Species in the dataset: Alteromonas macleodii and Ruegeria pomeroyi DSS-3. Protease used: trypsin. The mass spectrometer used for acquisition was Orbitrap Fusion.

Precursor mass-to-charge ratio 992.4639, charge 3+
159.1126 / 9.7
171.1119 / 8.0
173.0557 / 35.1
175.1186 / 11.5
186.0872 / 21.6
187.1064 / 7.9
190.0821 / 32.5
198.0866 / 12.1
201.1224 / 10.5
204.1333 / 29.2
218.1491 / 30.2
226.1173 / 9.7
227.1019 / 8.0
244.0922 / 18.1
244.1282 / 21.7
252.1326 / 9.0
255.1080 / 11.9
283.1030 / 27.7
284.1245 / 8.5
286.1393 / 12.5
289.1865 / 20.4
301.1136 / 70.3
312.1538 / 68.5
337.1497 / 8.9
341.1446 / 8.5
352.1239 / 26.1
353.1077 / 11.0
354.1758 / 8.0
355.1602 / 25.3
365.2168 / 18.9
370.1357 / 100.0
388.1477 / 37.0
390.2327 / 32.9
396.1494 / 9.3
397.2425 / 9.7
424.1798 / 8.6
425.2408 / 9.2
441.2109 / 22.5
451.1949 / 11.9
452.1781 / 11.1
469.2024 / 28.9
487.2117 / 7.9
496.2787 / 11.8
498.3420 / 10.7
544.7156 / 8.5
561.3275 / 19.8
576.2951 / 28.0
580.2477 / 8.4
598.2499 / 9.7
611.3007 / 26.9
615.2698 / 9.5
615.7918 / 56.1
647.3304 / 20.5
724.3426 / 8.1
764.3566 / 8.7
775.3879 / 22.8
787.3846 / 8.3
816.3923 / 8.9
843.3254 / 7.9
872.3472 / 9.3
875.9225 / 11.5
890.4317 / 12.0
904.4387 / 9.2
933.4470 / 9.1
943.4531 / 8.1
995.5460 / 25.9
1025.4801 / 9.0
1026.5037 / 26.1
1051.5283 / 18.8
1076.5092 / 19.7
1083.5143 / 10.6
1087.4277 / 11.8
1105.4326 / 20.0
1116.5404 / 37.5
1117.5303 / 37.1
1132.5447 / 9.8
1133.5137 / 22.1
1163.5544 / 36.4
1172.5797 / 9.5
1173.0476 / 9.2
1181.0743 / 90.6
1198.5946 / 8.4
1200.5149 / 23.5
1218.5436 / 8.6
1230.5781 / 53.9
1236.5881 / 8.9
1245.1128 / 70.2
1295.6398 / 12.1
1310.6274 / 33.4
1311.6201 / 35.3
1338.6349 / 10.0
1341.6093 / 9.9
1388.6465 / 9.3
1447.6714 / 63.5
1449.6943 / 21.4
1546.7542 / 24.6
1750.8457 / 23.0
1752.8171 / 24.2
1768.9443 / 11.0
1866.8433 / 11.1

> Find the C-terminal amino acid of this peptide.
Residue: lysine (K).

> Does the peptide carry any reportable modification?
No.

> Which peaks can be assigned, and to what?
218.15 y2, 289.19 y3, 390.23 y4, 576.30 y6, 647.33 y7, 775.39 y8, 904.44 y9, 1076.51 y11, 1163.55 y12, 1310.63 y13, 1447.67 y14, 724.34 y14²⁺, 1546.75 y15, 1750.85 y17, 875.92 y17²⁺, 933.45 y18²⁺, 1025.48 y20²⁺, 1132.54 y22²⁺, 1181.07 y23²⁺, 1245.11 y25²⁺, 173.06 b2, 301.11 b3, 388.15 b4, 487.21 b5, 615.27 b7, 201.12 y2-NH3, 187.11 y4-NH3²⁺, 1172.58 y23-NH3²⁺, 1236.59 y25-NH3²⁺, 283.10 b3-H2O, 370.14 b4-H2O, 469.20 b5-H2O, 598.25 b7-NH3, 186.09 internal GQ, 226.12 internal GAP, 244.09 internal ADG, 244.13 internal SVG, 312.15 internal PVD, 425.24 internal PVDL, 496.28 internal PVDLA, 611.30 internal PVDLAD, 1311.62 y13 13C

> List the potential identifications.
1. DGQSVGAPVDLADGFVHFSTAEQAGETAAK (confidence 90%)